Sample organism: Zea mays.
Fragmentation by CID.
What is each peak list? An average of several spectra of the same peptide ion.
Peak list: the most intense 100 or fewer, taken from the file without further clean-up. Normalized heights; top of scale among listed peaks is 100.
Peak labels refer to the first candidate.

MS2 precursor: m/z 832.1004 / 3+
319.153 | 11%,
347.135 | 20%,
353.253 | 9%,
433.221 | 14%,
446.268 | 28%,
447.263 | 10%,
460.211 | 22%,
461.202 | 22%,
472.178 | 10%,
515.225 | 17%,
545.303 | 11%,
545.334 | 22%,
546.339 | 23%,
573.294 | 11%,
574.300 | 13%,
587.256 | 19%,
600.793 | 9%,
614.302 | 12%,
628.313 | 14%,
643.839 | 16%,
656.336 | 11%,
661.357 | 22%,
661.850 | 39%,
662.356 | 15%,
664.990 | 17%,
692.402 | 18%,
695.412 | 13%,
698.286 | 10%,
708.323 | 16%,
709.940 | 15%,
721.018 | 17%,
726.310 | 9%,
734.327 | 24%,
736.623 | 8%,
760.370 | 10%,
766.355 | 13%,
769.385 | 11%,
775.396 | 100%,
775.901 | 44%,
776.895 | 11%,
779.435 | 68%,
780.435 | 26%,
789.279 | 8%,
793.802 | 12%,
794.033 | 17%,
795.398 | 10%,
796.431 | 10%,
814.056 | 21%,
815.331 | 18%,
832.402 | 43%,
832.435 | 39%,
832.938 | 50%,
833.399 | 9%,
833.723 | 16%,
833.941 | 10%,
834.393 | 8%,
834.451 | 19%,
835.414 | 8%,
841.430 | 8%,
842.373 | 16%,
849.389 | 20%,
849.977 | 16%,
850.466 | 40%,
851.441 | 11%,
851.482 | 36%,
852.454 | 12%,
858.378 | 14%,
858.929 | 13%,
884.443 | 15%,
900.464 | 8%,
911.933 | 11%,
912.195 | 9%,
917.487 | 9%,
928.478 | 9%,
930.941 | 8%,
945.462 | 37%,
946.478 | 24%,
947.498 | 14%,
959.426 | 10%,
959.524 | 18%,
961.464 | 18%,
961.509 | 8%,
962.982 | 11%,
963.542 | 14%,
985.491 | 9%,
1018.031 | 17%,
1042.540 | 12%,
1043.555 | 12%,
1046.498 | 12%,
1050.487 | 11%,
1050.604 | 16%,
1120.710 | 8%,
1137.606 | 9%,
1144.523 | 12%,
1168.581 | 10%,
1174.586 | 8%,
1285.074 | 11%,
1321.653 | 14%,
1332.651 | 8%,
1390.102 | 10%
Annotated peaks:
ion	m/z
y4	446.268
y5 +V	545.334
y6 +F	692.402
y7 +S	779.435
y8 +A	850.466
y9 +L	963.542
y10 +S	1050.604
y11 +S	1137.606
y13 +PS	1321.653
y13++	661.357
y15++ +PM	775.396
y18++ +C[Carbamidomethyl]VL	961.509
y19++ +L	1018.031
b3 +SMQ	347.135
b4 +L	460.211
b5 +L	573.294
b8 +C[Carbamidomethyl]VL	945.462
b9 +P	1042.540
b8-NH3	928.478
a3	319.153
a5	545.303
a8	917.487
y15++ isotope	775.901
y7 isotope	780.435
y8 isotope	851.482
b8 isotope	946.478
b9 isotope	1043.555
Suggested sequence: SMQLLC[Carbamidomethyl]VLPMPSSSLASFVTAVR
Posterior probability: 0.99
Mods: carbamidomethylation on C6
Formula: C109H184N28O32S3
Backbone bonds with an ion: 14 of 22
Order not fixed by the main ion series: S1-Q3, C6-L8, P11-S12, T20-R23